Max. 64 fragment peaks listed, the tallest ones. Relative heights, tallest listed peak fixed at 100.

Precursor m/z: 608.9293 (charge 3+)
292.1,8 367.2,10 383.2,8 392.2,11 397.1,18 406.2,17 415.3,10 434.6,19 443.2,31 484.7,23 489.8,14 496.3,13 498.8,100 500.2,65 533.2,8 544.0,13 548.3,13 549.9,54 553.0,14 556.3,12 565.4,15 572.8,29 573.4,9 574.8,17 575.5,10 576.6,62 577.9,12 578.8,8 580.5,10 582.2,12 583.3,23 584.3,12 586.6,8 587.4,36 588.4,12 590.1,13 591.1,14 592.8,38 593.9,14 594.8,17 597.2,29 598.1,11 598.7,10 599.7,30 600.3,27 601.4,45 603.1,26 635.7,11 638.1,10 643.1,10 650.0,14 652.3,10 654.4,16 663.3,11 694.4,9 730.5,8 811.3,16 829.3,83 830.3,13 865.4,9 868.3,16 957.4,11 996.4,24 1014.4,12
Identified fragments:
mz,ion
500.2,y3 +PC[+125.0477]R
601.4,y4 +T
829.3,y5 +C[+125.0477]
415.3,y5^2+
957.4,y6 +Q
1014.4,y7 +G
367.2,b1 +[+229.1629]-H
496.3,b2 +E
583.3,b3 +S
811.3,b4 +C[+125.0477]
868.3,b5 +G
434.6,b5^2+
996.4,b6 +Q
498.8,b6^2+
663.3,b8^2+ +C[+125.0477]T
406.2,b4^2+ or y5-H2O^2+
584.3,b3 isotope
830.3,y5 isotope
Candidates:
* [+229.1629]-HESC[+125.0477]GQC[+125.0477]TPC[+125.0477]R [99%]
Modifications: a TMT 6/10/11-plex tag on the N-terminus, N-ethylmaleimide on C4, N-ethylmaleimide on C7 and N-ethylmaleimide on C10 | Precursor error: +3.8 ppm | Bonds covered: 8 of 10 | Taxon: Mus musculus | Order not fixed by the main ion series: P9-R11

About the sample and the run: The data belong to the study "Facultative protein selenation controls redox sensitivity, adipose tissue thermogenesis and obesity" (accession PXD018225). The specimen is from Mus musculus. For digestion, trypsin was used. How were the spectra acquired? On LTQ Orbitrap Velos, using CID. MS2 resolution: low (0.5 m/z tolerance).